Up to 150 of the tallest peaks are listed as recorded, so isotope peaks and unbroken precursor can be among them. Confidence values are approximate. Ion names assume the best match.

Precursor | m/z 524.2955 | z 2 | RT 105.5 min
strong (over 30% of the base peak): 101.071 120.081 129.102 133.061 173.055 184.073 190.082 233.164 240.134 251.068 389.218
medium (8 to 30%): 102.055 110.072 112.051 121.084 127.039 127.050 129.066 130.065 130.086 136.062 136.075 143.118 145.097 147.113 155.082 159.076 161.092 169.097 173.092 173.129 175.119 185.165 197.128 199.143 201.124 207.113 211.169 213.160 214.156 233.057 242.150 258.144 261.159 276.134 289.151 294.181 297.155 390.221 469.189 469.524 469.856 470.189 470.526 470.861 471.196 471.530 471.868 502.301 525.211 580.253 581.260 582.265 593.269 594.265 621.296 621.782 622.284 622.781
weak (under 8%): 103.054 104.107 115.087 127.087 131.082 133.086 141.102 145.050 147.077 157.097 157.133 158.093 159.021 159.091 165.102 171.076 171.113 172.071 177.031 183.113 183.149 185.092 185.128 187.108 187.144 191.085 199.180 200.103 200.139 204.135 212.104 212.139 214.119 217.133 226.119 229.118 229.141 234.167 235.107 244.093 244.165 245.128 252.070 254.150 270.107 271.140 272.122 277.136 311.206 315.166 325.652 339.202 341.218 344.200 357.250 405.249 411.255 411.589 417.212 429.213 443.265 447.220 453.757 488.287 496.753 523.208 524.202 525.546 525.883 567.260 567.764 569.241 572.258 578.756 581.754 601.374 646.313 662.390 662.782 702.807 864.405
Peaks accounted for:
y1 133.061
y2 190.082
y3 289.151
y5 447.220
b2 261.159
b3 389.218
b4 502.301
b5 601.374
y2-H2O 172.071
y2-NH3 173.055
y3-H2O 271.140
y3-NH3 272.122
y5-H2O 429.213
a2 233.164
int VGT-H2O 240.134
int VGT 258.144
int GTVG 315.166
int QLV 341.218
int FQLV 488.287
imm Q 101.071
imm F 120.081
imm F isotope 121.084
y2 isotope 191.085
a2 isotope 234.167
b3 isotope 390.221
Peptide: LFQLVGTVGN - 99%
Modifications: none; Chemical formula: C48H78N12O14; Monoisotopic mass: 1046.5760 Da; Bond coverage: 7 of 9; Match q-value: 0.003; Cleavage: one end was not made by the enzyme; Stretches of unproven order: L1-F2, G6-T7

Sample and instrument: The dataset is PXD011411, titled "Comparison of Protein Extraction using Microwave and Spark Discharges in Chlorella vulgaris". In terms of species, the sample is from Chlorella vulgaris. Experimental condition: material: whole cells; treatment: spark discharge; extract: pellet; time: directly processed. Digestion: trypsin. Run on Q Exactive, fragmented with HCD.